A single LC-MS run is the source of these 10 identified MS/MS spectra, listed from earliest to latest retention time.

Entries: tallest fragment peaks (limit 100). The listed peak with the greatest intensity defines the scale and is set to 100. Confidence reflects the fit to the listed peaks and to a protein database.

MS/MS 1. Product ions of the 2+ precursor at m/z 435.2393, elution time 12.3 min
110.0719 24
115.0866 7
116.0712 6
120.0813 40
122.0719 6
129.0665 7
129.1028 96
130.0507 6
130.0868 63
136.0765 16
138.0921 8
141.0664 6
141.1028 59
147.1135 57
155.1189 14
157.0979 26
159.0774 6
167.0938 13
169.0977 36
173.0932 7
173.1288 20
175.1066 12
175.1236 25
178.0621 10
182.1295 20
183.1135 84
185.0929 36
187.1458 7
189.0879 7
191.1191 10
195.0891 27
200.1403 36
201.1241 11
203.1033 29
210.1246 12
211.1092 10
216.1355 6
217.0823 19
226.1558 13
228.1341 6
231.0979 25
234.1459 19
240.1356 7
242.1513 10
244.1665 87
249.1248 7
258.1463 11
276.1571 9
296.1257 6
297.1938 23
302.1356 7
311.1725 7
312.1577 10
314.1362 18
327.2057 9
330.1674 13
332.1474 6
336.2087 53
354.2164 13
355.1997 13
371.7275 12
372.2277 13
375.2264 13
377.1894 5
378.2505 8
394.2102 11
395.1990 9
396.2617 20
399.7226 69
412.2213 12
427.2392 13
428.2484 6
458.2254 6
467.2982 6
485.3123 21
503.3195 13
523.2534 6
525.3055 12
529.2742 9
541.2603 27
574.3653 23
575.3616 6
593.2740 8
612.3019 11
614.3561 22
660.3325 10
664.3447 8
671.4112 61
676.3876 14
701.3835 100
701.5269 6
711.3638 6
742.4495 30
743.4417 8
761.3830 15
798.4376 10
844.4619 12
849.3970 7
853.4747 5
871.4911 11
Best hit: APSEIQPK (0.99)
Mods: none | Monoisotopic mass: 868.4654 Da | Precursor mass error: -1.6 ppm | Matched intensity: 38% | Backbone bonds with an ion: 7 of 7
Peak labels:
129.1028	y1-H2O
130.0868	y1-NH3
141.1028	a2
147.1135	y1
169.0977	b2
226.1558	y2-H2O
228.1341	a3
244.1665	y2
296.1257	internal-PSE-H2O
312.1577	internal-SEI-H2O
314.1362	internal-PSE
330.1674	internal-SEI
354.2164	y3-H2O
355.1997	y3-NH3
372.2277	y3
399.7226	y7++
458.2254	internal-SEIQ
467.2982	y4-H2O
485.3123	y4
614.3561	y5
701.3835	y6
798.4376	y7

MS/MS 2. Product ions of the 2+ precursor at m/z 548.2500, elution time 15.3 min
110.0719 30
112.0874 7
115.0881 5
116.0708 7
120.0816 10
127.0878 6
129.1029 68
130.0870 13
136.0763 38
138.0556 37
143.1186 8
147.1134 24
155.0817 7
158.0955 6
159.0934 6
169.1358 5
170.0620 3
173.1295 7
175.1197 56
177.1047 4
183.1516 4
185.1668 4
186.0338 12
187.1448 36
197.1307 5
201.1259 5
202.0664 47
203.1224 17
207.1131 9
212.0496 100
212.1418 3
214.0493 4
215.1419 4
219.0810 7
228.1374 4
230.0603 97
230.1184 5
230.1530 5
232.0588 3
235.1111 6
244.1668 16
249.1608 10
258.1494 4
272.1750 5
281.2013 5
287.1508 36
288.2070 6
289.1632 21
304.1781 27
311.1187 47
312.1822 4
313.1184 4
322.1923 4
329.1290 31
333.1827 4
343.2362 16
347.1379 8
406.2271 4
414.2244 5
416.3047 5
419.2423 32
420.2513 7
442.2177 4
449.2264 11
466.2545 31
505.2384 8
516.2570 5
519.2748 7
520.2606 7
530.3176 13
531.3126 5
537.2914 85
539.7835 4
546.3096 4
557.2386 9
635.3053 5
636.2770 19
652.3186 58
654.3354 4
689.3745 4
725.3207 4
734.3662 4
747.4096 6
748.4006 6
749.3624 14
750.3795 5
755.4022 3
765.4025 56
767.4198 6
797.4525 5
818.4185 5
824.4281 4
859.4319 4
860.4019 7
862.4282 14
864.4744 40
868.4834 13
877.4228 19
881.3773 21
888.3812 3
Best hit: AM(+15.99)QLMTDNR (0.90)
Mods: oxidation on M2 | Monoisotopic mass: 1094.4849 Da | Precursor mass error: +0.5 ppm | Matched intensity: 14% | Backbone bonds with an ion: 6 of 8
Peak labels:
112.0874	imm. R-NH3
155.0817	b2-CH4SO
158.0955	y1-NH3
175.1197	y1
219.0810	b2
289.1632	y2
329.1290	b3-H2O
347.1379	b3
442.2177	b4-H2O
505.2384	y4
636.2770	y5
749.3624	y6
860.4019	y7-NH3
877.4228	y7

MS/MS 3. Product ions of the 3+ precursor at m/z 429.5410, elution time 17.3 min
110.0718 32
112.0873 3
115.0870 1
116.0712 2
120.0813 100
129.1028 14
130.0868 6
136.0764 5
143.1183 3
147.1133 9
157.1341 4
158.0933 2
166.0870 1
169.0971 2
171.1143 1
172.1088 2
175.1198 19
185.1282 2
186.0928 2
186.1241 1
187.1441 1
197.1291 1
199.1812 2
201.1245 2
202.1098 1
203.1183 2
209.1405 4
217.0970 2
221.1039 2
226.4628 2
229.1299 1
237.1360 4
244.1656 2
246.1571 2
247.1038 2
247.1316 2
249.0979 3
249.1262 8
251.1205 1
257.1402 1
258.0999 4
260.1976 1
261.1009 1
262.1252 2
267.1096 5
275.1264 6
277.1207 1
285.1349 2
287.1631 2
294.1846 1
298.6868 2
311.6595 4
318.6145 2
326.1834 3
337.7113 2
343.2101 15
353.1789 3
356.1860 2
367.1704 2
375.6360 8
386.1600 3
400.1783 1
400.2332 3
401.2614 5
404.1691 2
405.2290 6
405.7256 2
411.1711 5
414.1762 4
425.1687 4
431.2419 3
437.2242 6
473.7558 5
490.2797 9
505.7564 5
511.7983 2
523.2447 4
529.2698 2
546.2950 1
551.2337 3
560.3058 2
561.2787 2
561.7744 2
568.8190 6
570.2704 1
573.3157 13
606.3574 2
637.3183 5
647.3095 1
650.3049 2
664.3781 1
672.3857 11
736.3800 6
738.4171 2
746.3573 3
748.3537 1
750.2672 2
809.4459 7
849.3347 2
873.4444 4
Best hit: FEHHVM(+15.99)FPAR (0.99)
Mods: oxidation on M6 | Monoisotopic mass: 1285.6026 Da | Precursor mass error: -1.1 ppm | Matched intensity: 66% | Backbone bonds with an ion: 9 of 9
Peak labels:
110.0718	imm. H
112.0873	imm. R-NH3
120.0813	imm. F
158.0933	y1-NH3
169.0971	internal-PA
172.1088	y3++
175.1198	y1
209.1405	internal-HV-CO
229.1299	y2-NH3
237.1360	internal-HV
246.1571	y2
247.1316	internal-HH-CO
249.0979	internal-EH-H2O
249.1262	a2
267.1096	internal-EH
275.1264	internal-HH
277.1207	b2
326.1834	y3-NH3
343.2101	y3
386.1600	internal-EHH-H2O
404.1691	internal-EHH
405.2290	y7-CH4SO++
414.1762	b3
437.2242	y7++
473.7558	y8-CH4SO++
490.2797	y4
505.7564	y8++
523.2447	a4
551.2337	b4
561.2787	y9-H2O++
570.2704	y9++
573.3157	y5-CH4SO
637.3183	y5
650.3049	b5
672.3857	y6-CH4SO
736.3800	y6
809.4459	y7-CH4SO
873.4444	y7

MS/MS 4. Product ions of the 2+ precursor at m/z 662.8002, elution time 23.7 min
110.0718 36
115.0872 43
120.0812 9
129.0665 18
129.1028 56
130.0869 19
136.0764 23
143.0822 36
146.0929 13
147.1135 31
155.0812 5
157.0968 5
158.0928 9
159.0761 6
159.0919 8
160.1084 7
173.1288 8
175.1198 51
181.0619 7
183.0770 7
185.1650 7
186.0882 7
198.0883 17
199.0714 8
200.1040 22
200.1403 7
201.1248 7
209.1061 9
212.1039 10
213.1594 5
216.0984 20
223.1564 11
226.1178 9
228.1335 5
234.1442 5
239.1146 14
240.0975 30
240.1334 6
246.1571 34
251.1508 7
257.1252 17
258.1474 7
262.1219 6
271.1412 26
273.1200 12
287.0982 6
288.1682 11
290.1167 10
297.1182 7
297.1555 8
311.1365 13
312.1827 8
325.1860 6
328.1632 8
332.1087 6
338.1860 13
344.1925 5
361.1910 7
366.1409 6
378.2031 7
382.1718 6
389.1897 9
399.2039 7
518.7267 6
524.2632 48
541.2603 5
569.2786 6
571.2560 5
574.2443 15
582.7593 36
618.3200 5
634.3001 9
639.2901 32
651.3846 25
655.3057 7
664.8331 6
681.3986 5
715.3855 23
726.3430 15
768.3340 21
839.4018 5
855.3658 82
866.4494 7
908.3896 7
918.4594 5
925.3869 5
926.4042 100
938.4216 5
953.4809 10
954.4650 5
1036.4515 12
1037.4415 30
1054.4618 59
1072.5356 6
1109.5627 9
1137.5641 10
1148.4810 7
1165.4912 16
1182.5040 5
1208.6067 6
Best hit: AAQQASEDWYR (0.99)
Mods: none | Monoisotopic mass: 1323.5844 Da | Precursor mass error: +1.1 ppm | Matched intensity: 48% | Backbone bonds with an ion: 9 of 10
Peak labels:
115.0872	a2
136.0764	imm. Y
143.0822	b2
158.0928	y1-NH3
159.0761	internal-AS
159.0919	imm. W
175.1198	y1
200.1040	internal-AQ
257.1252	internal-QQ
271.1412	b3
328.1632	internal-AQQ
332.1087	internal-SED
338.1860	y2
382.1718	b4-NH3
399.2039	b4
518.7267	y8-H2O++
524.2632	y3
582.7593	y9-H2O++
639.2901	y4
768.3340	y5
855.3658	y6
908.3896	y7-H2O
926.4042	y7
1036.4515	y8-H2O
1037.4415	y8-NH3
1054.4618	y8
1165.4912	y9-NH3
Likely interfering peptide: SQGVNIANYGSSK (2+), giving y1 147.1135, b2 216.0984, y2 234.1442, b3 273.1200, y5 541.2603, y6 655.3057, y7 726.3430, y11 1109.5627

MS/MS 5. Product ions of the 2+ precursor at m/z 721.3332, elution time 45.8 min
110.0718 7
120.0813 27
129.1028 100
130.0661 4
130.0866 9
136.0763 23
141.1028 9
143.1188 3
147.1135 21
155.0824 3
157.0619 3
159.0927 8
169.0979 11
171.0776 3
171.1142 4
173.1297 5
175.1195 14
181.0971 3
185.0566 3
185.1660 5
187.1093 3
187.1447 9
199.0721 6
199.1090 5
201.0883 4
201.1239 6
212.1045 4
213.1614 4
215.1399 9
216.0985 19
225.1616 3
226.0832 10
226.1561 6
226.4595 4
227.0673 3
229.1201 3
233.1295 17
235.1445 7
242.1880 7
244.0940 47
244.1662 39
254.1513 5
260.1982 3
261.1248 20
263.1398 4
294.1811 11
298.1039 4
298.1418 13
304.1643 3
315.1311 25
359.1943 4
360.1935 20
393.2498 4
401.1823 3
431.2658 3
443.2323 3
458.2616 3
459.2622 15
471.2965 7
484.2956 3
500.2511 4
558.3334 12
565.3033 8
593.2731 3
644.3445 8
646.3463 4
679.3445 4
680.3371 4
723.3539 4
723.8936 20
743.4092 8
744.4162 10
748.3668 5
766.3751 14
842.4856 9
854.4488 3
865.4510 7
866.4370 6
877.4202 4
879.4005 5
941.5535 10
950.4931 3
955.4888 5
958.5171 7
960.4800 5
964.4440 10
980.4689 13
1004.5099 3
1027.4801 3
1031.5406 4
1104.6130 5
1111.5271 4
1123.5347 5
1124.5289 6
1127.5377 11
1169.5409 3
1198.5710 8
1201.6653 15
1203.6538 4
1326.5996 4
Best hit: NEAFDVSNGDVFK (0.99)
Mods: none | Monoisotopic mass: 1440.6521 Da | Precursor mass error: -0.2 ppm | Matched intensity: 39% | Backbone bonds with an ion: 10 of 12
Peak labels:
120.0813	imm. F
129.1028	y1-H2O
130.0866	y1-NH3
147.1135	y1
216.0985	a2
226.0832	b2-H2O
227.0673	b2-NH3
244.0940	b2
294.1811	y2
298.1039	b3-NH3
315.1311	b3
393.2498	y3
565.3033	y5
679.3445	y6
748.3668	y7-H2O
766.3751	y7
865.4510	y8
980.4689	y9
1127.5377	y10
1198.5710	y11

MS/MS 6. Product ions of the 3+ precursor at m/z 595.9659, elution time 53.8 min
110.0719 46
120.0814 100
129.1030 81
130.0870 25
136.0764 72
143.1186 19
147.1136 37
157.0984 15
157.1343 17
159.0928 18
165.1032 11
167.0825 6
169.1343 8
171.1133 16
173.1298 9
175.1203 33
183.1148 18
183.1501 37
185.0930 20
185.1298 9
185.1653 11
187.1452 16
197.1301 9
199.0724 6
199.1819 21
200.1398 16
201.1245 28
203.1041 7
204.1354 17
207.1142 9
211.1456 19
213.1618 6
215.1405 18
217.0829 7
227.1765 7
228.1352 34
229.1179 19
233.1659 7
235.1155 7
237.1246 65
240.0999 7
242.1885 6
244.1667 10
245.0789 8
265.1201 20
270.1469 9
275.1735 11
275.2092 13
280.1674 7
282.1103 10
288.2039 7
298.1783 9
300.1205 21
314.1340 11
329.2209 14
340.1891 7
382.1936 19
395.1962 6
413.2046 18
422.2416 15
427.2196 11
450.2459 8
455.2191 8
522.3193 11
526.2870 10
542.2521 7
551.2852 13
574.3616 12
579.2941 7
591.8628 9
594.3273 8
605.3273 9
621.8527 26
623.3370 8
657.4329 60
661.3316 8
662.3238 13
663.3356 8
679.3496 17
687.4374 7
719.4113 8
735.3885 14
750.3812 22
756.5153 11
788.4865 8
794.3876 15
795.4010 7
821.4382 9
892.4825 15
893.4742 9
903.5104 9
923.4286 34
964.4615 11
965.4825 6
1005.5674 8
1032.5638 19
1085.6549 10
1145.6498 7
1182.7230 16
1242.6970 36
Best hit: MIHPTVDELAQEFAGK (0.99)
Mods: none | Monoisotopic mass: 1784.8767 Da | Precursor mass error: -0.5 ppm | Matched intensity: 30% | Backbone bonds with an ion: 10 of 15
Peak labels:
110.0719	imm. H
120.0814	imm. F
129.1030	y1-H2O
130.0870	y1-NH3
147.1136	y1
204.1354	y2
275.1735	y3
280.1674	internal-PTV-H2O
298.1783	internal-PTV
340.1891	b6++
382.1936	b3
413.2046	internal-PTVD
422.2416	y4
542.2521	internal-PTVDE
551.2852	y5
661.3316	y6-H2O
662.3238	y6-NH3
750.3812	y7
794.3876	b7
923.4286	b8

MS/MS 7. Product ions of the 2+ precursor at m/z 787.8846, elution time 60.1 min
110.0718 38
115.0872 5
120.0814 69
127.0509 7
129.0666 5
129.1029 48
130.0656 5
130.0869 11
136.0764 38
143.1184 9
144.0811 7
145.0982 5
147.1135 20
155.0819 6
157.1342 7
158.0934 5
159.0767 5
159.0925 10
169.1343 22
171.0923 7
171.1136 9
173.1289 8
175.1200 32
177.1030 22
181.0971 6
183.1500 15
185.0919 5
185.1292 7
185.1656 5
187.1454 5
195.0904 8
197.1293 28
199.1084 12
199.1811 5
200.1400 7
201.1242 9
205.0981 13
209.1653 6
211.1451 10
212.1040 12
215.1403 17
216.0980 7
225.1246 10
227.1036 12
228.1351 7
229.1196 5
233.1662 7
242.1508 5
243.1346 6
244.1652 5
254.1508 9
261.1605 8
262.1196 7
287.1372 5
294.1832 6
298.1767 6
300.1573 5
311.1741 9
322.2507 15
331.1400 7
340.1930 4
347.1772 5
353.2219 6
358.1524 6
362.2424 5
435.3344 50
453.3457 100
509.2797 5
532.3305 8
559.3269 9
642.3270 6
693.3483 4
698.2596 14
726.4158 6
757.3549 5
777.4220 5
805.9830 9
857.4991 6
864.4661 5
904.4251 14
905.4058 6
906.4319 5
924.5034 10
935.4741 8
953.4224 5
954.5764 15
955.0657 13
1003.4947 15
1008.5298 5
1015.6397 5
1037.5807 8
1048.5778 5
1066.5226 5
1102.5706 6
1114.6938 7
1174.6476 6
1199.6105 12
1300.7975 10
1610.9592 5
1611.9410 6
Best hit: GFGNPVVFDNAYFK (0.99)
Mods: none | Monoisotopic mass: 1573.7565 Da | Precursor mass error: -1.2 ppm | Matched intensity: 27% | Backbone bonds with an ion: 10 of 13
Peak labels:
120.0814	imm. F
129.1029	y1-H2O
130.0869	y1-NH3
136.0764	imm. Y
147.1135	y1
177.1030	a2
205.0981	b2
262.1196	b3
294.1832	y2
311.1741	internal-NPV
358.1524	b4-H2O
642.3270	y5
757.3549	y6
904.4251	y7
1003.4947	y8
1102.5706	y9
1199.6105	y10

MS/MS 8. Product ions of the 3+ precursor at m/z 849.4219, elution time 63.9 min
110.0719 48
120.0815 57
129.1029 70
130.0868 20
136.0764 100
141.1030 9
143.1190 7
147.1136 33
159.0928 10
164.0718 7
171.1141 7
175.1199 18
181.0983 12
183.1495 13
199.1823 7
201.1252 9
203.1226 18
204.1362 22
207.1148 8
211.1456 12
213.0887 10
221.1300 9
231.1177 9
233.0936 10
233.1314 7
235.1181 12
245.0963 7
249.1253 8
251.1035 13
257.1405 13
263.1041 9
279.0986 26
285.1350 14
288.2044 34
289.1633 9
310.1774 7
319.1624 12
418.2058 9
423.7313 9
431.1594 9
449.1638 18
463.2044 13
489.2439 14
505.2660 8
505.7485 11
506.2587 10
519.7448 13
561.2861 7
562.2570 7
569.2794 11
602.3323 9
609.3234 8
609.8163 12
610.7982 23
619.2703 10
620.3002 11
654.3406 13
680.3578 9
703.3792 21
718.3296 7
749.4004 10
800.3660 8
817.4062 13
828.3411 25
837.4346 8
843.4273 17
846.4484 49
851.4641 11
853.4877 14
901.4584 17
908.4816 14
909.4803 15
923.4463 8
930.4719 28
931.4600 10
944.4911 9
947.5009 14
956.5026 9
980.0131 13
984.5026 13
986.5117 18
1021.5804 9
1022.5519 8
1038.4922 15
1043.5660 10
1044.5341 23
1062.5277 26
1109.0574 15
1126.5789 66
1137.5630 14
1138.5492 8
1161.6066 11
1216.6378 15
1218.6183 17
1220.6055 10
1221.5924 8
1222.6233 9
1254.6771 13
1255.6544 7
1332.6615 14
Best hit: YADHHGFPIVTFVDTPGAFADLR (0.99)
Mods: none | Monoisotopic mass: 2545.2390 Da | Precursor mass error: +1.9 ppm | Matched intensity: 37% | Backbone bonds with an ion: 11 of 22
Peak labels:
110.0719	imm. H
120.0815	imm. F
136.0764	imm. Y
175.1199	y1
207.1148	a2
288.2044	y2
423.7313	y8++
463.2044	b8++
519.7448	b9++
569.2794	b10++
610.7982	b11-H2O++
749.4004	y7
828.3411	b7
843.4273	precursor-H2O+++
846.4484	y8
851.4641	y16-NH3++
930.4719	y9-NH3
947.5009	y9
1038.4922	b9
1044.5341	y10-H2O
1062.5277	y10
1137.5630	b10
1161.6066	y11
1220.6055	b11-H2O

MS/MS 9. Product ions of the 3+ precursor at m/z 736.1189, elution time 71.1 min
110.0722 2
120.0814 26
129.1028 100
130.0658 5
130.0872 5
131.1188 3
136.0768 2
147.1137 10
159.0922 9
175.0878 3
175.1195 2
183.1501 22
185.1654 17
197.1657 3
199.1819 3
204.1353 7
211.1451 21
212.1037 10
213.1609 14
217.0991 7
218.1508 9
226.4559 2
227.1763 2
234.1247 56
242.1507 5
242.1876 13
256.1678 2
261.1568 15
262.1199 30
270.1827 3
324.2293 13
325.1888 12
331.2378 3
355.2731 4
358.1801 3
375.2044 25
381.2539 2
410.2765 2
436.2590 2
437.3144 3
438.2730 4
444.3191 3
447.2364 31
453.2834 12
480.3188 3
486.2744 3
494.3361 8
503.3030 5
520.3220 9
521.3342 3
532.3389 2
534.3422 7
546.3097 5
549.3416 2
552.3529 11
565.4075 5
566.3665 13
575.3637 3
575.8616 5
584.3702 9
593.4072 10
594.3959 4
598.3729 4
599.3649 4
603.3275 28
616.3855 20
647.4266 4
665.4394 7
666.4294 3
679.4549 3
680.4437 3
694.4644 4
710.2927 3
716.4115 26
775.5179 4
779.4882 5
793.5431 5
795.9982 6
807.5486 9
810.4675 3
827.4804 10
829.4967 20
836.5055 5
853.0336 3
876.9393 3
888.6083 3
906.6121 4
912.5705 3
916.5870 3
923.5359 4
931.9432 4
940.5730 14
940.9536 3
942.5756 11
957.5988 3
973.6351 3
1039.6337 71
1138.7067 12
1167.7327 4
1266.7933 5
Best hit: NFLKLPNIKVPLILGVWGGK (0.99)
Mods: none | Monoisotopic mass: 2205.3402 Da | Precursor mass error: -2.4 ppm | Matched intensity: 78% | Backbone bonds with an ion: 17 of 19
Peak labels:
120.0814	imm. F
129.1028	y1-H2O
130.0872	y1-NH3
147.1137	y1
159.0922	imm. W
183.1501	internal-LP-CO
199.1819	internal-LI-CO
204.1353	y2
211.1451	internal-LP
212.1037	internal-PN
227.1763	internal-LI
234.1247	a2
242.1876	internal-LK
261.1568	y3
262.1199	b2
270.1827	internal-LGV
324.2293	internal-PLI
325.1888	internal-LPN
355.2731	internal-LKL
358.1801	b3-NH3
375.2044	b3
437.3144	internal-PLIL
438.2730	internal-LPNI
447.2364	y4
453.2834	internal-KLPN
486.2744	b4-NH3
494.3361	internal-PLILG
503.3030	b4
520.3220	y10++
546.3097	y5
552.3529	internal-PNIKV
575.3637	b10-H2O++
575.8616	b10-NH3++
584.3702	b10++
593.4072	internal-PLILGV
598.3729	b5-H2O
599.3649	b5-NH3
603.3275	y6
616.3855	b5
716.4115	y7
795.9982	y15++
827.4804	b7
829.4967	y8
912.5705	a8
916.5870	y17++
923.5359	b8-NH3
940.5730	b8
942.5756	y9
1039.6337	y10
1138.7067	y11
1167.7327	b10
1266.7933	y12

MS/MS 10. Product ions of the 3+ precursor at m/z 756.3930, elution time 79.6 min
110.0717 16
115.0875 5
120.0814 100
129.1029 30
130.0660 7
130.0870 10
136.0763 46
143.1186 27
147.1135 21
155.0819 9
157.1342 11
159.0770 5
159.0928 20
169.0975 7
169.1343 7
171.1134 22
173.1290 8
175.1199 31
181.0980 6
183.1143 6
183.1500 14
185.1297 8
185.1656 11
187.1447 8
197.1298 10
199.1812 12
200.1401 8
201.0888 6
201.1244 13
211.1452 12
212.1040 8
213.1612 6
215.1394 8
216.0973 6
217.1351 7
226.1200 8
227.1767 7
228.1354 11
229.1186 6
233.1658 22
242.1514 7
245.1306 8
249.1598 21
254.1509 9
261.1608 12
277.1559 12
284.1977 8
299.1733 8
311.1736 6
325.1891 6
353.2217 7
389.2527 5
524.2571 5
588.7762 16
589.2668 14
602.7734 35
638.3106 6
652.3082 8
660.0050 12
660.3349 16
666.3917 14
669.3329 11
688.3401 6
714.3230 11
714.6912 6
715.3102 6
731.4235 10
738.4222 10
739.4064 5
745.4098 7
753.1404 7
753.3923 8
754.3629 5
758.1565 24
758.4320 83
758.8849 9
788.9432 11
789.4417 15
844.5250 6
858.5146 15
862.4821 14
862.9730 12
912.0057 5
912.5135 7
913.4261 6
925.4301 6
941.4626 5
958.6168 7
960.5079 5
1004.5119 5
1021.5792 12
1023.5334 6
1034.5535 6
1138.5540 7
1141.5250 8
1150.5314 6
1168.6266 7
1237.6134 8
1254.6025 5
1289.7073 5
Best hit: GLIAGVEYPLLAENISDYMAK (0.90)
Mods: none | Monoisotopic mass: 2266.1555 Da | Precursor mass error: +0.7 ppm | Matched intensity: 16% | Backbone bonds with an ion: 5 of 20
Peak labels:
129.1029	y1-H2O
130.0870	y1-NH3
136.0763	imm. Y
143.1186	a2
147.1135	y1
171.1134	b2
200.1401	y2-H2O
201.1244	y2-NH3
284.1977	b3
1141.5250	y10
1254.6025	y11

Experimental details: Protein cleavage by trypsin. Peptides were fragmented with HCD.